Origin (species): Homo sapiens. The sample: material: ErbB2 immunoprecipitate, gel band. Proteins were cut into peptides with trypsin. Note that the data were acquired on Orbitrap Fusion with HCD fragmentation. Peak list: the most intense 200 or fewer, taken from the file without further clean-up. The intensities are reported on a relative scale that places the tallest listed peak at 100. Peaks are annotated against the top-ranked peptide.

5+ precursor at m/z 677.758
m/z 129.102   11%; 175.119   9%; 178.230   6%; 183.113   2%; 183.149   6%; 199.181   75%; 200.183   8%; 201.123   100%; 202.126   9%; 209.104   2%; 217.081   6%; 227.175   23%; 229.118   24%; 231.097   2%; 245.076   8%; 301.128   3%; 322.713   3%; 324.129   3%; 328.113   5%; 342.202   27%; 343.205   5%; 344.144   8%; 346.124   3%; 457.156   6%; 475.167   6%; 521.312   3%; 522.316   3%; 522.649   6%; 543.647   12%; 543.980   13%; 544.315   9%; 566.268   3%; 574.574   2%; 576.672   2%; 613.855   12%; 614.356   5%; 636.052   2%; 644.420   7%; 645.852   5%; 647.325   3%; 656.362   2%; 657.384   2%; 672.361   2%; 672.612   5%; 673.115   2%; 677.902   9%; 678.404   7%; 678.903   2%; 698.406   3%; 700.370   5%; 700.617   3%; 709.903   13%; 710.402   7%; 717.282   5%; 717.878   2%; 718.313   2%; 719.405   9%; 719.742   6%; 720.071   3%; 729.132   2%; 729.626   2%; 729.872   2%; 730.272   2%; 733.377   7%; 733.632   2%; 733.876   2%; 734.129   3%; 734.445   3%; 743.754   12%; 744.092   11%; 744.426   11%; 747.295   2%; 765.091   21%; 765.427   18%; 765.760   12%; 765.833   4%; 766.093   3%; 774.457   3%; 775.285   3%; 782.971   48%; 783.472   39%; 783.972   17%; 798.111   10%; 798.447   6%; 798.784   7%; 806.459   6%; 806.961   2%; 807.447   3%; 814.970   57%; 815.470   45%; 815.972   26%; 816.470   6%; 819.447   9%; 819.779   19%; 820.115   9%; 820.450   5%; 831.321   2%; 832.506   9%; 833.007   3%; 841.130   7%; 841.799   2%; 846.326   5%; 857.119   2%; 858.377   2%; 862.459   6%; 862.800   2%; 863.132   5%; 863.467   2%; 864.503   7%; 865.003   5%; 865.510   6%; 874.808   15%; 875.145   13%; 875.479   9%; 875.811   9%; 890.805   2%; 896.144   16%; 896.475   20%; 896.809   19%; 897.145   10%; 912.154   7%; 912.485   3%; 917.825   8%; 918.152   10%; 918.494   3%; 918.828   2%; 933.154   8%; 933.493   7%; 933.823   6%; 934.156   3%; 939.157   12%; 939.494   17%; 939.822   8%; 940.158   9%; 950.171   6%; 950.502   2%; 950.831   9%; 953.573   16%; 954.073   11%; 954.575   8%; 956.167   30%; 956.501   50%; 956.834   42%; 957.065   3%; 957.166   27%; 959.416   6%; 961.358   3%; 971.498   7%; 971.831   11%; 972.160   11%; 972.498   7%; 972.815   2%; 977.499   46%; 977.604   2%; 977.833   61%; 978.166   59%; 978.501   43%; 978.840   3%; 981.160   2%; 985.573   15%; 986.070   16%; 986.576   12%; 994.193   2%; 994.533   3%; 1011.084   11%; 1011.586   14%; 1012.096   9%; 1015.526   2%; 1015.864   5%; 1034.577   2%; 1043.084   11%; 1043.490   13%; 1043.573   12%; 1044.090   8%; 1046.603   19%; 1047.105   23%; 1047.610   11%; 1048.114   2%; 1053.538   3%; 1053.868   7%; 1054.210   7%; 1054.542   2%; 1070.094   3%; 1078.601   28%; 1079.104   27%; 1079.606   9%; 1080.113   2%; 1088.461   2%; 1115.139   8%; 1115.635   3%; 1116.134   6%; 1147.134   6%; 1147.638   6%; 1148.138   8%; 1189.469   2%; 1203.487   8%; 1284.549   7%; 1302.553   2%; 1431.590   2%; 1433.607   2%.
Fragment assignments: 201.123 internal-SI, 199.181 a2, 977.833 y25(3+)+i, 978.166 y25(3+)+2i, 814.970 y13(2+), 782.971 y13-64(2+), 977.499 y25(3+), 815.470 y13(2+)+i, 978.501 y25(3+)+3i, 783.472 y13-64(2+)+i, 1078.601 y19(2+), 1079.104 y19(2+)+i, 342.202 b3, 815.972 y13(2+)+2i, 229.118 internal-LD, 227.175 b2, 1047.105 y19-64(2+)+i, 765.091 y20(3+), 896.475 y23(3+)+i, 819.779 y21(3+)+i, 896.809 y23(3+)+2i, 1046.603 y19-64(2+), 765.427 y20(3+)+i, 783.972 y13-64(2+)+2i, 939.494 y24(3+)+i, 953.573 y17-64(2+), 896.144 y23(3+), 986.070 y17(2+)+i, 985.573 y17(2+), 1011.586 y18-64(2+)+i, 709.903 y11(2+), 543.980 y13(3+)+i, 765.760 y20(3+)+2i, 939.157 y24(3+), 543.647 y13(3+), 986.576 y17(2+)+2i, 613.855 y10-64(2+), 1011.084 y18-64(2+), 1047.610 y19-64(2+)+2i, 954.073 y17-64(2+)+i, 1043.084 y18(2+), 897.145 y23(3+)+3i, 819.447 y21(3+), 544.315 y13(3+)+2i, 1079.606 y19(2+)+2i, 677.902 y11-64(2+), 1012.096 y18-64(2+)+2i, 940.158 y24(3+)+3i, 832.506 y14-64(2+), 202.126 internal-SI+i, 820.115 y21(3+)+2i, 719.405 y19(3+), 175.119 y1, 939.822 y24(3+)+2i, 245.076 internal-DE, 1148.138 y20(2+)+2i, 954.575 y17-64(2+)+2i, 344.144 internal-DID, 200.183 a2+i, 1115.139 y20-64(2+), 678.404 y11-64(2+)+i, 1054.210 y27(3+)+2i, 864.503 y14(2+), 1053.868 y27(3+)+i, 644.420 y5, 710.402 y11(2+)+i, 816.470 y13(2+)+3i, 1116.134 y20-64(2+)+2i, 862.459 y22(3+), 719.742 y19(3+)+i, 1147.638 y20(2+)+i, 217.081 internal-ES, 806.459 y13-17(2+), 865.510 y14(2+)+2i, 475.167 internal-DETE, 1147.134 y20(2+), 863.132 y22(3+)+2i, 614.356 y10-64(2+)+i, 343.205 b3+i, 820.450 y21(3+)+3i, 865.003 y14(2+)+i, 645.852 y10(2+), 328.113 internal-DET-18, 1115.635 y20-64(2+)+i, 1053.538 y27(3+), 833.007 y14-64(2+)+i, 766.093 y20(3+)+3i, 301.128 internal-YH, 322.713 y5(2+), 720.071 y19(3+)+2i, 957.065 y16(2+), 324.129 internal-HAD, 346.124 internal-DET, 1070.094 y19-17(2+), 1034.577 y18-17(2+), 231.097 internal-ET, 1080.113 y19(2+)+3i, 678.903 y11-64(2+)+2i, 657.384 y17(3+), 576.672 y14(3+), 862.800 y22(3+)+i, 806.961 y13-17(2+)+i, 183.113 internal-SI-18, 209.104 internal-HA, 863.467 y22(3+)+3i, 1054.542 y27(3+)+3i, 1048.114 y19-64(2+)+3i, 981.160 b26(3+)
Best candidate: LLDIDETEYHADGGKVPIKWM(ox)ALESILRR
Certainty: 0.98
PTMs: oxidation on M21
Monoisotopic mass: 3383.7548 Da
Share of listed intensity explained: 71%
Bonds covered: 19 of 28
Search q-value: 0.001
Observed mass: 3383.754 Da